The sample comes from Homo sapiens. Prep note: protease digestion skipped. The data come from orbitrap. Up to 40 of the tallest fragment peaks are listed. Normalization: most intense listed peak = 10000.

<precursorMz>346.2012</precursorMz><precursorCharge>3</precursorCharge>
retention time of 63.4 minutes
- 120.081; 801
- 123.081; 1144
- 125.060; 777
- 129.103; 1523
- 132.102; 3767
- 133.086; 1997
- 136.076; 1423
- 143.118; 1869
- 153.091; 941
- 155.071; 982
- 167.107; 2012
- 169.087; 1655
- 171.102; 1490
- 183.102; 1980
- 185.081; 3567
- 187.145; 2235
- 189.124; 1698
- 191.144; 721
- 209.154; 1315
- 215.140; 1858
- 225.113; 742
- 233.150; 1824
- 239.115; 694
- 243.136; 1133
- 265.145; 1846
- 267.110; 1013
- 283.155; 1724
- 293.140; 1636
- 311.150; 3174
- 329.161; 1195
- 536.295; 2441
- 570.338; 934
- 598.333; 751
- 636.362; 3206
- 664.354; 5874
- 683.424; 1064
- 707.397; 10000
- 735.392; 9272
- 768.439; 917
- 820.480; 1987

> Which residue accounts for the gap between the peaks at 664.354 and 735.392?
The separation is 71.038, consistent with alanine (A) at residue mass 71.037.

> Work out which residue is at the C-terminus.
L/I, leucine or isoleucine.

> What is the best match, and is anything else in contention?
HELRQAIGL (near certain, 99%)

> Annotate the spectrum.
707.397 -> a6, 735.392 -> b6, 664.354 -> b5, 132.102 -> y1, 636.362 -> a5, 536.295 -> b4, 189.124 -> y2, 267.110 -> b2, 239.115 -> a2

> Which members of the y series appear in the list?
y1 and y2.

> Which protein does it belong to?
Grancalcin (GCA, P28676), residues 142 to 150.